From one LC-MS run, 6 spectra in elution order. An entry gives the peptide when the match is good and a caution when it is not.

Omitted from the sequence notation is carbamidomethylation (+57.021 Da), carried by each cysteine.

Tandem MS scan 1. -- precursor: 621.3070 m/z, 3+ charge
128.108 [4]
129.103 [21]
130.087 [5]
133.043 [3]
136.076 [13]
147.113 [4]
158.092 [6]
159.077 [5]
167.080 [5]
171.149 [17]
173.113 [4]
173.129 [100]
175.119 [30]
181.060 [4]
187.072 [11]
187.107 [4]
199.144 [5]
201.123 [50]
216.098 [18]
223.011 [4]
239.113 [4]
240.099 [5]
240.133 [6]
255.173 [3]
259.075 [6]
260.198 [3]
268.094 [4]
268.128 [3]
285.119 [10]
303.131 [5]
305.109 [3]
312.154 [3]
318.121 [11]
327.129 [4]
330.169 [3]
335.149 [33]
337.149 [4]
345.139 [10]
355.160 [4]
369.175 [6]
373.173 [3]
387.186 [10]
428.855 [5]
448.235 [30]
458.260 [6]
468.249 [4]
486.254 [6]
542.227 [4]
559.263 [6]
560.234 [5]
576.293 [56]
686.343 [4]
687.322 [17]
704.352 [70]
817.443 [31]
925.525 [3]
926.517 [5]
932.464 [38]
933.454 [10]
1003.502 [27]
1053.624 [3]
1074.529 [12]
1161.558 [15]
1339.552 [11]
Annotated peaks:
mz,ion
133.043,imm C(cam)
158.092,y1-NH3
159.077,SA internal
173.129,a2
175.119,y1
187.072,EG internal
187.107,VS internal
201.123,b2
216.098,SQ internal
285.119,SQS-H2O internal
303.131,SQS internal
312.154,b3-H2O
318.121,y2-NH3
330.169,b3
335.149,y2
345.139,SAAD internal
369.175,b4-H2O
373.173,EGVS internal
387.186,b4
448.235,y3
458.260,a5
468.249,b5-H2O
486.254,b5
559.263,y4-NH3
576.293,y4
687.322,y5-NH3
704.352,y5
817.443,y6
932.464,y7
1003.502,y8
1074.529,y9
1161.558,y10
Proposed sequence: SLEGVSQSAADIQQICR (prob. 99%)
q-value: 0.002
Protein: Large ribosomal subunit protein uL6 alpha-beta domain-containing protein (SMACR_04274, A0A8S9A2S4)
Cleavage: one end was not made by the enzyme

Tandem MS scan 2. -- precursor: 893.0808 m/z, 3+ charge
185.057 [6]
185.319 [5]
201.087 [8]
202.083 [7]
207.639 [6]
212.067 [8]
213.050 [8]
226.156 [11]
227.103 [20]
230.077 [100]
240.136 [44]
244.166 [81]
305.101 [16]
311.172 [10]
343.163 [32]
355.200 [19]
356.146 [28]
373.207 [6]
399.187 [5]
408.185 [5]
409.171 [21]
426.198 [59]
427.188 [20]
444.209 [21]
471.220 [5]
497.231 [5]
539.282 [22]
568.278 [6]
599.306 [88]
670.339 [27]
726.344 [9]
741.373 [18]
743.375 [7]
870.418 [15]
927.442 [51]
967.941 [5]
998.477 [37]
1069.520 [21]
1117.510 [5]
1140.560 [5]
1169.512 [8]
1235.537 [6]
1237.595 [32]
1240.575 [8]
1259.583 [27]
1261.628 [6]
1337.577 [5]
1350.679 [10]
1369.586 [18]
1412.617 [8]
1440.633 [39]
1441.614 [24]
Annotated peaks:
mz,ion
201.087,AE internal
202.083,a2
212.067,b2-H2O
213.050,b2-NH3
226.156,y2-H2O
227.103,PE internal
230.077,b2
240.136,APA internal
244.166,y2
311.172,APAA internal
343.163,b3
355.200,y3-H2O
356.146,PEE internal
373.207,y3
426.198,b4-H2O
427.188,b4-NH3
444.209,b4
539.282,b5-H2O
599.306,y5
670.339,y6
726.344,b6-NH3
741.373,y7
743.375,b6
870.418,y8
927.442,y9
967.941,y20²⁺
998.477,y10
1069.520,y11
1117.510,y22²⁺
1140.560,y12
1169.512,b10
1237.595,y13
1369.586,b12
1440.633,b13
Proposed sequence: DNLTLWTSSEAEAPAAAGEAAPEEPK with a sodium ion in place of a proton (+21.982 Da) (unlocalised) (prob. 90%)
Protein: 14-3-3 domain-containing protein (SMACR_00625, A0A8S8ZRF9)

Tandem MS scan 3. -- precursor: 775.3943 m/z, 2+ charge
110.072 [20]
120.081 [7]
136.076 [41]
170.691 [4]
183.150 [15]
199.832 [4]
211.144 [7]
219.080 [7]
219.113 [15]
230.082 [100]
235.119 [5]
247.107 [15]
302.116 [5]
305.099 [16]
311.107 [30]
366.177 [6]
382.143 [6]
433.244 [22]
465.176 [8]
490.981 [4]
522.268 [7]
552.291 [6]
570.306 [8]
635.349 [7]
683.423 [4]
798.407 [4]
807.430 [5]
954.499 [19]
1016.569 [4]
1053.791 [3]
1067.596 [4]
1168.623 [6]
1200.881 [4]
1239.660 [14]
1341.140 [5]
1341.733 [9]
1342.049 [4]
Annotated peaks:
mz,ion
110.072,imm H
120.081,imm F
136.076,imm Y
183.150,PL-CO internal
211.144,PL internal
219.080,M[+15.9949]A internal
235.119,HP internal
247.107,b2-CH4SO
311.107,b2
366.177,EVH internal
382.143,b3
433.244,y4
465.176,b4-H2O
570.306,y5
798.407,y7
954.499,y9
1067.596,y10
1168.623,y11
1239.660,y12
Proposed sequence: YM[+15.9949]ATLGVEVHPLGF (prob. 99%)
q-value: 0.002
Cleavage: one end was not made by the enzyme

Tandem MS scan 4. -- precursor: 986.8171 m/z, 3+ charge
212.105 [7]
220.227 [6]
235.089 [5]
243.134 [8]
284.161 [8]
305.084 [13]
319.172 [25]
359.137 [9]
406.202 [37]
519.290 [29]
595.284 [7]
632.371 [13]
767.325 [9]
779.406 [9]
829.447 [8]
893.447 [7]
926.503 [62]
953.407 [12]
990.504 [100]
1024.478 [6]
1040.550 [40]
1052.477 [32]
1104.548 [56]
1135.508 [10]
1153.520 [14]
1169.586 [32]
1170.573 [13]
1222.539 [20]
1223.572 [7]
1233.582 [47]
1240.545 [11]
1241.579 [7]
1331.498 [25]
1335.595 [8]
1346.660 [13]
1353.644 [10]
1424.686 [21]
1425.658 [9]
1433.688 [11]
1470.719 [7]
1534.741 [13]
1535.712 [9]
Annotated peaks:
mz,ion
243.134,LE internal
319.172,y3
359.137,PNM[+15.9949] internal
406.202,y4
519.290,y5
595.284,b6
632.371,y6
767.325,b8
779.406,y7
829.447,y8-CH4SO
893.447,y8
926.503,y9-CH4SO
953.407,b9
990.504,y9
1024.478,b20-H2O²⁺
1040.550,y10-CH4SO
1052.477,b10
1104.548,y10
1135.508,b11-H2O
1153.520,b11
1169.586,y11-CH4SO
1222.539,b12-H2O
1233.582,y11
1240.545,b12
1346.660,y12
1353.644,b13
1424.686,b14
1433.688,y13
1534.741,y14
Proposed sequence: GTLEGHN[+0.9840]GWVTSLATSLENPNM[+15.9949]LLSGSR (prob. 95%)
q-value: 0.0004
Protein: Guanine nucleotide-binding protein subunit beta-like protein (SMACR_07639, A0A8S9A073)

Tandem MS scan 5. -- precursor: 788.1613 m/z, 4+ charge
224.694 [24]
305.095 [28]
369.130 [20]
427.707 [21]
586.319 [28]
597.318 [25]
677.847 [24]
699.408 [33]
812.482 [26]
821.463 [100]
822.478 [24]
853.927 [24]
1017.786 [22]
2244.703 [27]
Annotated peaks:
mz,ion
586.319,b5
699.408,b6
812.482,b7
821.463,y7
Proposed sequence: LPIFDLLLLGCGPDGHTCSLFPGHELLR at M+2 (prob. 60%); or anything else (prob. 40%)

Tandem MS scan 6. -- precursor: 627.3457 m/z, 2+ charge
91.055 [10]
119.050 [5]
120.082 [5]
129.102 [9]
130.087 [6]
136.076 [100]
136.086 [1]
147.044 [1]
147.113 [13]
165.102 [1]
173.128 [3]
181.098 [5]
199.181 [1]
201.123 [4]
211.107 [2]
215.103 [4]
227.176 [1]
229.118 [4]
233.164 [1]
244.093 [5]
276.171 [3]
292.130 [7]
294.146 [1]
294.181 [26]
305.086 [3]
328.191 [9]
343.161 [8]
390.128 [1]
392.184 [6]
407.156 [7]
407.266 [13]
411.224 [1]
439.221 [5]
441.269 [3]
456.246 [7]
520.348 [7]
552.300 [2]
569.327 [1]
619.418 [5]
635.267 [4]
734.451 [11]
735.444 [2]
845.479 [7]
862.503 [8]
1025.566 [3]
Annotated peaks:
mz,ion
120.082,imm F
129.102,y1-H2O
130.087,y1-NH3
136.076,imm Y
147.113,y1
199.181,LI-CO internal
201.123,a2
211.107,b2-H2O
215.103,DV internal
227.176,LI internal
229.118,b2
244.093,QD internal
276.171,y2-H2O
292.130,YQ internal
294.181,y2
343.161,QDV internal
392.184,b3
407.156,YQD internal
407.266,y3
441.269,DVLI internal
456.246,QDVL internal
520.348,y4
619.418,y5
635.267,b5
734.451,y6
845.479,y7-NH3
862.503,y7
1025.566,y8
Proposed sequence: [+27.9949]-SLYQDVLIFK (prob. 80%); or S[+27.9949]LYQDVLIFK (prob. 10%)
The peaks do not settle the modification site.
Protein: PABS domain-containing protein (SMACR_06606, A0A8S8ZQ55)

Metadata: Sampled organism(s): Sordaria macrospora. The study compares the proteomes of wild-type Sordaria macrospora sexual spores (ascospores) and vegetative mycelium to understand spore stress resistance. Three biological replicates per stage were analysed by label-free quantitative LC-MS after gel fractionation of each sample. Enzyme: trypsin. Precursors were fragmented using HCD; instrument: Q Exactive HF.